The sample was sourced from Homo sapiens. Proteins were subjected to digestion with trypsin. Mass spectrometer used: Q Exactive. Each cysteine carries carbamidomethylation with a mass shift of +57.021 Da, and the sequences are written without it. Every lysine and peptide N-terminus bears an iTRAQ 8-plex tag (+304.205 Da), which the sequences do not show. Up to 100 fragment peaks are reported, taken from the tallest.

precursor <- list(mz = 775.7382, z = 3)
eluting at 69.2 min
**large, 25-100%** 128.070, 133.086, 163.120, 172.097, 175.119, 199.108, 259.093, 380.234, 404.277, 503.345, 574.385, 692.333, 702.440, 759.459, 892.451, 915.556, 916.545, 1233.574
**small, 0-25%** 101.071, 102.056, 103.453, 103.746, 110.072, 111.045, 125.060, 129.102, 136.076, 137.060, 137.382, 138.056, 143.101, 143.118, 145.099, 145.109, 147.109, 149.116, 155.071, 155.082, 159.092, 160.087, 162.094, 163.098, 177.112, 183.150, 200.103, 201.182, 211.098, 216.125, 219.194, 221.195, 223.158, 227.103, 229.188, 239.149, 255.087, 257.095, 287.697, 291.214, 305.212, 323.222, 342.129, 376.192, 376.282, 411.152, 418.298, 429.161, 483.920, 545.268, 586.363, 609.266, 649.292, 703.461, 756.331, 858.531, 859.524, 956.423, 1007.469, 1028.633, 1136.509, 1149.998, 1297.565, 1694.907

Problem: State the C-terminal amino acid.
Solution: Arginine, written R.

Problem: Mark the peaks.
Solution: b7 = 915.556 | b1 = 404.277 | b5 = 759.459 | b2 = 503.345 | y11-CH4SO = 1233.574 | b4 = 702.440 | y1 = 175.119 | b3 = 574.385 | y6-CH4SO = 692.333 | y8-CH4SO = 892.451 | int(PED) = 342.129 | y11 = 1297.565 | whole tag = 305.212 | y9-CH4SO = 1007.469 | b8 = 1028.633 | b6 = 858.531 | Imm-E = 102.056 | y5 = 609.266 | int(PEDS) = 429.161 | y6 = 756.331 | y5-CH4SO = 545.268 | Imm-Q = 101.071 | y11²⁺ = 649.292 | a1 = 376.282 | y10-CH4SO = 1136.509

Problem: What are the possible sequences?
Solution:
- VVAQGVGIPEDSIFTM(+15.99)ADR 99%